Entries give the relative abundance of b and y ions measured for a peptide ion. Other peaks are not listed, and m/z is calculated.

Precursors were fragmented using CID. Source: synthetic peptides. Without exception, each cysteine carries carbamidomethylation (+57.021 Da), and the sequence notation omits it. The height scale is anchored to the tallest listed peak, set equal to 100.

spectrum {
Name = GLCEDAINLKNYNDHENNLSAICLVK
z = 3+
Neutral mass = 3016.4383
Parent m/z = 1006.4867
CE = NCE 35
mz	int	annotation
331.14	4	b_3
352.21	1	y_6^2
359.27	3	y_3
452.27	3	y_8^2
460.19	6	b_4
509.29	3	y_9^2
519.30	23	y_4
557.78	3	b_10^2
566.31	1	y_10^2
575.21	7	b_5
614.80	3	b_11^2
630.83	3	y_11^2
632.38	11	y_5
646.25	14	b_6
696.33	3	b_12^2
699.36	44	y_12^2
703.42	13	y_6
753.36	4	b_13^2
756.88	15	y_13^2
759.33	23	b_7
790.45	49	y_7
810.87	4	b_14^2
813.90	7	y_14^2
873.38	10	b_8
879.40	25	b_15^2
895.43	15	y_15^2
903.53	13	y_8
943.92	39	b_16^2
952.45	54	y_16^2
986.46	42	b_9
1016.50	13	y_17^2
1017.58	31	y_9
1057.96	6	b_18^2
1073.04	7	y_18^2
1114.56	31	b_10
1130.06	23	y_19^2
1131.62	100	y_10
1158.02	7	b_20^2
1186.60	42	y_20^2
1222.12	8	y_21^2
1228.60	8	b_11
1250.08	7	b_22^2
1260.66	30	y_11
1279.64	4	y_22^2
1330.10	17	b_23^2
1344.16	24	y_23^2
1386.64	21	b_24^2
1391.66	7	b_12
1397.72	13	y_12
1424.17	1	y_24^2
1436.17	7	b_25^2
1505.71	7	b_13
1512.75	6	y_13
1620.73	10	b_14
1626.79	1	y_14
1757.79	4	b_15
1886.83	1	b_16
1903.90	3	y_16
}

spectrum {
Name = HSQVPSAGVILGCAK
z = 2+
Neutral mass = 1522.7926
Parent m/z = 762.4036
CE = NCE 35
mz	int	annotation
225.10	4	b_2
353.16	6	b_3
354.18	2	b_7^2
378.18	1	y_3
380.72	2	y_7^2
432.22	3	b_9^2
435.20	7	y_4
452.23	27	b_4
488.76	2	b_10^2
536.79	3	y_11^2
545.31	3	b_11^2
548.29	6	y_5
549.28	2	b_5
573.82	3	b_12^2
586.33	3	y_12^2
636.31	4	b_6
650.36	5	y_13^2
653.83	4	b_13^2
661.37	12	y_6
689.35	7	b_14^2
693.87	3	y_14^2
707.35	7	b_7
764.37	1	b_8
817.46	6	y_8
863.44	6	b_9
888.50	4	y_9
975.53	2	y_10
976.52	6	b_10
1072.58	100	y_11
1089.61	8	b_11
1146.63	3	b_12
1171.65	13	y_12
1299.71	9	y_13
1306.66	2	b_13
1377.69	4	b_14
1386.74	4	y_14
}

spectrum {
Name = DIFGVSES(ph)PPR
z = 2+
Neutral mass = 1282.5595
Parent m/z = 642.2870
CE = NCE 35
mz	int	annotation
229.12	11	b_2
272.17	11	y_2
333.14	3	y_5^2
369.22	35	y_3
376.19	9	b_3
426.19	7	y_7^2
433.21	25	b_4
454.70	37	y_8^2
528.23	80	y_9^2
532.28	69	b_5
536.22	28	y_4
584.77	91	y_10^2
619.31	47	b_6
665.27	12	y_5
748.35	9	b_7
752.30	100	y_6
851.37	15	y_7
908.39	38	y_8
915.35	9	b_8
1012.40	1	b_9
1055.46	14	y_9
1109.46	4	b_10
}

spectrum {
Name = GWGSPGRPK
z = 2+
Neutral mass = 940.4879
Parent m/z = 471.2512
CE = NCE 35
mz	int	annotation
244.11	39	b_2
277.67	12	y_5^2
301.13	6	b_3
321.19	5	y_6^2
349.67	18	b_7^2
388.16	21	b_4
398.20	3	b_8^2
442.74	7	y_8^2
457.29	5	y_4
554.34	100	y_5
641.37	13	y_6
698.34	72	b_7
}